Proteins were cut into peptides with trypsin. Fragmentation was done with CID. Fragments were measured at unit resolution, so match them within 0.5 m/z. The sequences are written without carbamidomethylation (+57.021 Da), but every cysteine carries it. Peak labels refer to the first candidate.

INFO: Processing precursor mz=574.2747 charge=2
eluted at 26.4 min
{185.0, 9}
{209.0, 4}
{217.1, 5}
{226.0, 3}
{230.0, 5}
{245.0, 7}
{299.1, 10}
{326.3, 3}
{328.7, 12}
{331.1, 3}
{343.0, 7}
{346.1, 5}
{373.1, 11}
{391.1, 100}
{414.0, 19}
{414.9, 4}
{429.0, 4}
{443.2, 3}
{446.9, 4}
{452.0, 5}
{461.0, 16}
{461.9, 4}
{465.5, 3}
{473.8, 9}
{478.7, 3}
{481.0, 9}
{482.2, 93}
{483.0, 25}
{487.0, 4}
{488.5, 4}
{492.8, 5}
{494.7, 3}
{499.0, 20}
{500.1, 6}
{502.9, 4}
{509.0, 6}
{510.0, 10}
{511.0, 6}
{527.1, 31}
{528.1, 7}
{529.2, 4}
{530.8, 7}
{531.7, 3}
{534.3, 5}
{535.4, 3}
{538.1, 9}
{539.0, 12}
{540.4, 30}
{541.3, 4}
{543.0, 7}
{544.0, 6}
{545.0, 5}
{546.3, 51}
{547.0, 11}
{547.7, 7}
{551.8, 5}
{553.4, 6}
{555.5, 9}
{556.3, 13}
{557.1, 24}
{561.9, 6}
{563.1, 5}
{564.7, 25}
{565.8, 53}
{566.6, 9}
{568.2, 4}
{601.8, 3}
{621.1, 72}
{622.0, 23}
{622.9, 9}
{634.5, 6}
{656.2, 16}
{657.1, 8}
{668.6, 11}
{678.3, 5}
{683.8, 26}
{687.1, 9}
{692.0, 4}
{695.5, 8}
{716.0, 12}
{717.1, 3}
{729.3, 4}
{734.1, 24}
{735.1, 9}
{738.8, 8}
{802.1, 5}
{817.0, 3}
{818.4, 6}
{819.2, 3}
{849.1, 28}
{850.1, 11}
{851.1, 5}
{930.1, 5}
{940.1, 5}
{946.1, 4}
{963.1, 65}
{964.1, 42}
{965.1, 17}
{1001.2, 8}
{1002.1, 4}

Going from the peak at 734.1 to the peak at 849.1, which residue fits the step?
The observed gap, 115.0, agrees with the residue mass of aspartate (D), 115.0.

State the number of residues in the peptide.
It has 10 residues.

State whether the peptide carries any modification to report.
No modification to report.

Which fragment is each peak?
{"b2": 185.0, "b3": 299.1, "y3": 346.1, "b4": 414.0, "b4 13C": 414.9, "y4": 461.0, "y4 13C": 461.9, "y8^2": 482.2, "b5-17": 510.0, "b5": 527.1, "b5 13C": 528.1, "y5": 621.1, "y5 13C": 622.0, "b6": 687.1, "y6": 734.1, "y6 13C": 735.1, "b7": 802.1, "y7": 849.1, "y7 13C": 850.1, "b8": 930.1, "y8": 963.1, "y8 13C": 964.1, "b9": 1001.2, "b9 13C": 1002.1}

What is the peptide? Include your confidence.
1. AINDICDQAK (prob. 0.99)

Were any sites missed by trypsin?
No missed sites.

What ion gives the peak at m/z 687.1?
The peak at m/z 687.1 is b6: the first 6 residues (AINDIC), charge 1+.